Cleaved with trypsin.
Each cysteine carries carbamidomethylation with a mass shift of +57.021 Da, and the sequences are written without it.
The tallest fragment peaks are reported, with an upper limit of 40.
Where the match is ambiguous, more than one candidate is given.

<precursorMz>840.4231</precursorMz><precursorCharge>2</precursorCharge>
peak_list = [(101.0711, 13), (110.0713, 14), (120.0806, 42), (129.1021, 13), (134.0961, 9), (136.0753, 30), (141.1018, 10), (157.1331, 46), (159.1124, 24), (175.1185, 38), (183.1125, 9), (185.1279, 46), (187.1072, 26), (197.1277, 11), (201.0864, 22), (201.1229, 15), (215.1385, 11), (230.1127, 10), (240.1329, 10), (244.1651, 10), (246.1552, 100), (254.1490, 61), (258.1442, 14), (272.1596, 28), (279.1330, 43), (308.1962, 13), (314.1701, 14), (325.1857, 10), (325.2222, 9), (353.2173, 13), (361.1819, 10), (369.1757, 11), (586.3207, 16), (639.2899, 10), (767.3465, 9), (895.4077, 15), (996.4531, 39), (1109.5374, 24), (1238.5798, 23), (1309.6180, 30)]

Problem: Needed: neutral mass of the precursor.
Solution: (m/z − 1.00728) × 2 = 1678.832 Da.

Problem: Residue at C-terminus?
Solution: The residue is arginine (R).

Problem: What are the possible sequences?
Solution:
- ALSVAELTQQMFDAR	0.99

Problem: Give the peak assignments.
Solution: 101.0711 Imm-Q; 120.0806 Imm-F; 157.1331 a2; 159.1124 internal SV-CO; 175.1185 y1; 183.1125 internal LS-H2O; 185.1279 b2; 187.1072 internal SV; 197.1277 internal LT-H2O; 201.0864 internal AE; 201.1229 internal LS; 215.1385 internal LT; 230.1127 internal TQ; 240.1329 internal SVA-H2O; 244.1651 a3; 246.1552 y2; 254.1490 b3-H2O; 258.1442 internal SVA; 272.1596 b3; 314.1701 internal AEL; 353.2173 b4-H2O; 361.1819 y3; 639.2899 y5; 767.3465 y6; 895.4077 y7; 996.4531 y8; 1109.5374 y9; 1238.5798 y10; 1309.6180 y11

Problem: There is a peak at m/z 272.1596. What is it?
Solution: Identity of m/z 272.1596: b3 - the first 3 residues (ALS), charge 1+.

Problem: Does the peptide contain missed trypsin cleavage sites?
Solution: No site was missed.

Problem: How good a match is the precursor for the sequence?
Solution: The theoretical value, m/z 840.4247, yields a relative error of -1.9 ppm.

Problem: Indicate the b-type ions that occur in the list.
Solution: b2 and b3.